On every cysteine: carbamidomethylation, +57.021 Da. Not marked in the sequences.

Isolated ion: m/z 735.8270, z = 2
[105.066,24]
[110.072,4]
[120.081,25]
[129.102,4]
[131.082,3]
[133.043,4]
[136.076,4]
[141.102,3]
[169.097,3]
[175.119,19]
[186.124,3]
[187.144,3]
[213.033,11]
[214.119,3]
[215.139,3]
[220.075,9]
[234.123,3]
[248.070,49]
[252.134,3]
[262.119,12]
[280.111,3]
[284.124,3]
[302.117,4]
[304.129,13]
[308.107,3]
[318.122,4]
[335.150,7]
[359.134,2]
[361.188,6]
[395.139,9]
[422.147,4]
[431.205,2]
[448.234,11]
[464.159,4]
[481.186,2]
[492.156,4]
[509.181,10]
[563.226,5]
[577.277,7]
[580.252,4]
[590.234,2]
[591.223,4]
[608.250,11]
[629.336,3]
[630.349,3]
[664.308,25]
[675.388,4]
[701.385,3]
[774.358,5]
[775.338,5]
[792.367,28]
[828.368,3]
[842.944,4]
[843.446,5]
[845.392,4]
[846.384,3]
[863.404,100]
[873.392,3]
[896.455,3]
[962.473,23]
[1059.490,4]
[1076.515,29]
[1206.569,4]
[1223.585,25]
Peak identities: 175.119 = y1, 335.150 = y2, 448.234 = y3, 577.277 = y4, 664.308 = y5, 792.367 = y6, 863.404 = y7, 962.473 = y8, 1076.515 = y9, 1223.585 = y10, 248.070 = b2, 395.139 = b3, 509.181 = b4, 608.250 = b5, 318.122 = y2-NH3, 431.205 = y3-NH3, 774.358 = y6-H2O, 775.338 = y6-NH3, 845.392 = y7-H2O, 846.384 = y7-NH3, 1059.490 = y9-NH3, 492.156 = b4-NH3, 590.234 = b5-H2O, 591.223 = b5-NH3, 220.075 = a2, 481.186 = a4, 580.252 = a5, 186.124 = int. NV-CO, 214.119 = int. NV, 234.123 = int. FN-CO, 262.119 = int. FN, 280.111 = int. CF-CO, 308.107 = int. CF, 361.188 = int. FNV, 422.147 = int. CFN, 120.081 = F immonium, 133.043 = C(cam) immonium
ID: SCFNVAQSELCR, probability 99%
Formula: C59H95N19O21S2
Precursor mass error: +0.2 ppm
Share of listed intensity explained: 78%
Source protein: Recombination protein RecR (recR, Q0RT19)
Protein positions: 58-69
Organism: Frankia alni
Precursor neutral mass: 1469.639 Da

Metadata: Organism: Frankia alni ACN14a. Conditions of this sample: strain: ACN14a. Enzyme: trypsin. MS instrument: Q Exactive.